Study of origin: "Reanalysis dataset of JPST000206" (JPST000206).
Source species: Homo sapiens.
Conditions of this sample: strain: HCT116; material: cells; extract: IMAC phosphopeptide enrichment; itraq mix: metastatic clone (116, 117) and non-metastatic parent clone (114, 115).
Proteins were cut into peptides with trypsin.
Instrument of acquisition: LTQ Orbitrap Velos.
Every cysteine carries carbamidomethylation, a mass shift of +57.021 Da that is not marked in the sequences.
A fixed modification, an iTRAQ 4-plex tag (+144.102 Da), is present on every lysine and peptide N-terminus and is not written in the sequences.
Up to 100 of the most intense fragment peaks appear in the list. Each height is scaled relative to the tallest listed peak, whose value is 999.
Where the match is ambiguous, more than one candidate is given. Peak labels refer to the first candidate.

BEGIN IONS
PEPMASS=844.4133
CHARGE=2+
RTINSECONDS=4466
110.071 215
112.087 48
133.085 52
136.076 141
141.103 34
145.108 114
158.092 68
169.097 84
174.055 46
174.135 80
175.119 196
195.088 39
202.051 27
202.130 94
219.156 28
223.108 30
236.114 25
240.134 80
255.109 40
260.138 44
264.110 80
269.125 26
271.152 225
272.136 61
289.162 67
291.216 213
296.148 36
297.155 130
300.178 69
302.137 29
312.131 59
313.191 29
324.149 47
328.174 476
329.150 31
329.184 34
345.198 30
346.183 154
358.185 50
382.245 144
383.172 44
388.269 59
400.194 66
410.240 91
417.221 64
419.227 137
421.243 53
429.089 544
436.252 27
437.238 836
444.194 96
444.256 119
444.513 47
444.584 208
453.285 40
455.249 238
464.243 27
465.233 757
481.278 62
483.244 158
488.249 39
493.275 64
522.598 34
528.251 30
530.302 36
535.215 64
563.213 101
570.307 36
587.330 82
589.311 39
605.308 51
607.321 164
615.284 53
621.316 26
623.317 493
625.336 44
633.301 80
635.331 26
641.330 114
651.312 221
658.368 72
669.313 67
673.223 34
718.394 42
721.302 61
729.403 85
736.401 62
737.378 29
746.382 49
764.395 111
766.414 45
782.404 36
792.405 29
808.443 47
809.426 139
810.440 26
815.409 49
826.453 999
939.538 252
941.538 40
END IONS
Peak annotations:
  826.453 y9
  465.233 b4-H3PO4
  328.174 b3-H3PO4
  939.538 y10
  271.152 b2-H3PO4
  651.312 b5-H3PO4
  110.071 H immonium
  175.119 y1
  346.183 y3
  809.426 y9-NH3
  297.155 internal-PAAG
  641.330 y7-NH3
  145.108 cleaved tag
  764.395 b6-H3PO4
  563.213 b4
  202.130 b1
  410.240 internal-PAAGL
  729.403 y8
  169.097 internal-PA
  587.330 y6
  174.135 a1
  240.134 internal-PAA
  658.368 y7
  158.092 y1-NH3
  289.162 y2
  400.194 y4-NH3
  417.221 y4
  535.215 a4
  481.278 internal-PAAGLA
  272.136 y2-NH3
  112.087 R-NH3 immonium
  324.149 internal-HW
  195.088 internal-GH
  296.148 internal-HW-CO
  530.302 y5
  570.307 y6-NH3
  141.103 internal-PA-CO
  313.191 internal-AAGL
  810.440 y9-NH3 isotope
Leading candidate: GS(+79.97)GHWLPAAGLAGNR [almost certain]
Modified residues: phosphorylation on S2; Molecular formula: C68[13C]3H111N23[15N]O22P; Precursor error: +0.4 ppm; Cleavages seen: 12 of 14; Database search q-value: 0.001; Protein: Inactive tyrosine-protein kinase PRAG1 (PRAG1, Q86YV5); Position in protein: 888-902; Measured neutral mass: 1686.812 Da; Order not shown by the fragments: S2-H4